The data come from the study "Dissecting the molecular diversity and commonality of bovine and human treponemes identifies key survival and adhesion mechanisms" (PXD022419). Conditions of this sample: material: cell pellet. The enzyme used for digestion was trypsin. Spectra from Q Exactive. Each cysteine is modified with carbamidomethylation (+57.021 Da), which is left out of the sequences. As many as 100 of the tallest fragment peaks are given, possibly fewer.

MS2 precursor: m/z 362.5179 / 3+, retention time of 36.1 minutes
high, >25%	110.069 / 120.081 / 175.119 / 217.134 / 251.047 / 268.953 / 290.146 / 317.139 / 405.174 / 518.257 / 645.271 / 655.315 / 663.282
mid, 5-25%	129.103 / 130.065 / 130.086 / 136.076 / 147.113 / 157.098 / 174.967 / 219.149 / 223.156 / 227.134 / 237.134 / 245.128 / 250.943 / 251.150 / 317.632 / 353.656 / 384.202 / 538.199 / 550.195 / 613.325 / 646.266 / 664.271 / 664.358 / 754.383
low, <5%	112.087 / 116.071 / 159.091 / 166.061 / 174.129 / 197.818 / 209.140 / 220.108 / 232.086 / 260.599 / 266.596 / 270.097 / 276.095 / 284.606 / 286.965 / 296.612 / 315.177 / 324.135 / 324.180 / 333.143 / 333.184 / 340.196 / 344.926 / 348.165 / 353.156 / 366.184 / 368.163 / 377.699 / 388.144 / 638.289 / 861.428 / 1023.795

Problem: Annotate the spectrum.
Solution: y1 +R = 175.119 | y2 +D = 290.146 | y3 +D = 405.174 | y4 +L = 518.257 | y5 +H = 655.315 | y6 +V = 754.383 | y6^2 = 377.699 | y3-NH3 = 388.144 | y5-NH3 = 638.289 | a2 = 157.098 | internal VH-CO = 209.140 | internal PF-CO = 217.134 | internal HL-CO = 223.156 | internal VH = 237.134 | internal PF = 245.128 | internal HL = 251.150 | internal FVH = 384.202 | H immonium = 110.069 | R-NH3 immonium = 112.087 | F immonium = 120.081

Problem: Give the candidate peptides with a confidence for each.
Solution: {"SPFVHLDDR": "99%"}

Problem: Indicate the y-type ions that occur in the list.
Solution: y1, y2, y3, y4, y5 and y6.

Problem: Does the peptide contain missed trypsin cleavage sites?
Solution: The peptide contains none.

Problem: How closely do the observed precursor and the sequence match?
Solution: A theoretical m/z of 362.5173 puts the error at +1.6 ppm.